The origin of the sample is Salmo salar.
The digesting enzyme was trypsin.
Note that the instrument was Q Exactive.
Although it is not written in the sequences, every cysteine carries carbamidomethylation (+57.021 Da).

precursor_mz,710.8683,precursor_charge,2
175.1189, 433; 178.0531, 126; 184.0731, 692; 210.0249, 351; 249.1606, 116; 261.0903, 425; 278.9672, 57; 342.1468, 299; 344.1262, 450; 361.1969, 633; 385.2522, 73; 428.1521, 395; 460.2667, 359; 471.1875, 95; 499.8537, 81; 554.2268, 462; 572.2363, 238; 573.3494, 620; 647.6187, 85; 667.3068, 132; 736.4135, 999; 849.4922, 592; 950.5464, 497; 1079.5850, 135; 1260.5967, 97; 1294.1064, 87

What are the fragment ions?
{"175.1189": "y1+", "361.1969": "y2+", "460.2667": "y3+", "573.3494": "y4+", "736.4135": "y5+", "849.4922": "y6+", "950.5464": "y7+", "1079.5850": "y8+", "342.1468": "b3+", "471.1875": "b4+", "572.2363": "b5+", "554.2268": "b5-H2O+", "667.3068": "b6-H2O+", "261.0903": "internal-ME"}

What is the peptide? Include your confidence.
[Gln->pyro-Glu]-QVMETLYLVWR
Est. probability: 99%

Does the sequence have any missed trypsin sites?
Count: 0.

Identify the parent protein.
N-acetylmuramoyl-L-alanine amidase (LOC106564993, A0A1S3L7S4), residues 265 to 275.

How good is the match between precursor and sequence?
With a calculated m/z of 710.8683, the error comes to 0.0 ppm.